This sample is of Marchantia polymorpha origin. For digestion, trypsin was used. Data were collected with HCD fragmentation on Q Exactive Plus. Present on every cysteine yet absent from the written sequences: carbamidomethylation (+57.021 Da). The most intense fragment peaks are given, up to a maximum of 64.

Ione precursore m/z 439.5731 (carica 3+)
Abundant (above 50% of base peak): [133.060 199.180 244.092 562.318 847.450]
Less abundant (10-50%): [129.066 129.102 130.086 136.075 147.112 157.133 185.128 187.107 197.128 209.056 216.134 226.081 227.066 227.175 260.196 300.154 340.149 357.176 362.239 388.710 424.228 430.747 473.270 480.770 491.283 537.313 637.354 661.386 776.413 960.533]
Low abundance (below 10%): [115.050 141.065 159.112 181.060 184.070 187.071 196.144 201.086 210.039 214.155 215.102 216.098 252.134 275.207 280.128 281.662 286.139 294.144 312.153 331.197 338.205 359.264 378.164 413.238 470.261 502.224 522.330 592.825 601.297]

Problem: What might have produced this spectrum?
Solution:
1. DQILADVAESKK (0.99)

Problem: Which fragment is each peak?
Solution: y1 = 147.112; y2 = 275.207; y3 = 362.239; y4 = 491.283; y5 = 562.318; y5 2+ = 281.662; y6 = 661.386; y6 2+ = 331.197; y7 = 776.413; y7 2+ = 388.710; y8 = 847.450; y8 2+ = 424.228; y9 = 960.533; y9 2+ = 480.770; y10 2+ = 537.313; b2 = 244.092; b3 = 357.176; b4 = 470.261; y1-H2O = 129.102; y1-NH3 = 130.086; y4-H2O = 473.270; y11-NH3 2+ = 592.825; b2-H2O = 226.081; b2-NH3 = 227.066; b3-NH3 = 340.149; a2 = 216.098; int(LA-CO) = 157.133; int(LA) = 185.128; int(AD) = 187.071; int(DV-CO) = 187.107; int(IL-CO) = 199.180; int(AE) = 201.086; int(DV) = 215.102; int(SK) = 216.134; int(IL) = 227.175; int(ADV) = 286.139; int(LAD) = 300.154; int(ILAD) = 413.238

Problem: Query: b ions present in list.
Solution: b2, b3 and b4.

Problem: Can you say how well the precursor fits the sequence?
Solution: The m/z should be 439.5734 in theory, so the error is -0.7 ppm.